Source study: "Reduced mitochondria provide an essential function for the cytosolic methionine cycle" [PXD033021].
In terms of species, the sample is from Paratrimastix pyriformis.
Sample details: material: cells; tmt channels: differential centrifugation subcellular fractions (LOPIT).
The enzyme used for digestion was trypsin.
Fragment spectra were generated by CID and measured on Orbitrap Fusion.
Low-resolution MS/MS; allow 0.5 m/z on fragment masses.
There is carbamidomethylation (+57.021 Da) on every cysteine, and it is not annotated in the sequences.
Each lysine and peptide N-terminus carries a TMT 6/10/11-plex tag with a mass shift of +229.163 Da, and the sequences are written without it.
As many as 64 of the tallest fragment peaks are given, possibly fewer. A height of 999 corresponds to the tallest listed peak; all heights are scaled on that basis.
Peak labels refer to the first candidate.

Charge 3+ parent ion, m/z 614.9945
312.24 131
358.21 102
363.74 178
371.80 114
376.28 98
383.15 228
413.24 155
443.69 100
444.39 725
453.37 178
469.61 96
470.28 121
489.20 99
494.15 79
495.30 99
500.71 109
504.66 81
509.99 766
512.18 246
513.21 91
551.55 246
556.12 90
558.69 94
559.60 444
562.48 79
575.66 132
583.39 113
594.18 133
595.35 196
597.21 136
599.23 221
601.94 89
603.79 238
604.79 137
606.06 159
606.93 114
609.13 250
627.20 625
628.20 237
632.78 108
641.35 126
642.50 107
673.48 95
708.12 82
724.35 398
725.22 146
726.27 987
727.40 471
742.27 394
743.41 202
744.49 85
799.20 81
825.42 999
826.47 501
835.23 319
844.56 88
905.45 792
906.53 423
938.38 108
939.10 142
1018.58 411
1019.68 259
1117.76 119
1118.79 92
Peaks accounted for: 312.24 [y2] | 358.21 [b1] | 363.74 [y6++] | 383.15 [y3] | 413.24 [y7++] | 469.61 [y8++] | 494.15 [y4-H2O] | 500.71 [b6-H2O++] | 509.99 [b6++] | 512.18 [y4] | 513.21 [y4 13C] | 551.55 [y9++] | 559.60 [b7++] | 601.94 [y10++] | 627.20 [y5] | 628.20 [y5 13C] | 641.35 [b3] | 724.35 [b4-H2O] | 725.22 [b4-H2O 13C] | 726.27 [y6] | 727.40 [y6 13C] | 742.27 [b4] | 825.42 [y7] | 826.47 [y7 13C] | 835.23 [b12++] | 905.45 [b5] | 906.53 [b5 13C] | 938.38 [y8] | 1018.58 [b6] | 1019.68 [b6 13C]
Proposed sequence: QPWTYIVVDEAHR
Confidence in the match: confident, 99%
Lower-ranked matches: n/a
Formula: C82[13C]4H128N21[15N]O23
Mass error: -0.6 ppm
Intensity explained: 67%
Bonds covered: 11 of 12
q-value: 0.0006
Source protein: ISWI chromatin-remodeling complex ATPase CHR17 (PAPYR_5612, A0ABQ8UHC0)
Residues: 288-300
Taxon: Paratrimastix pyriformis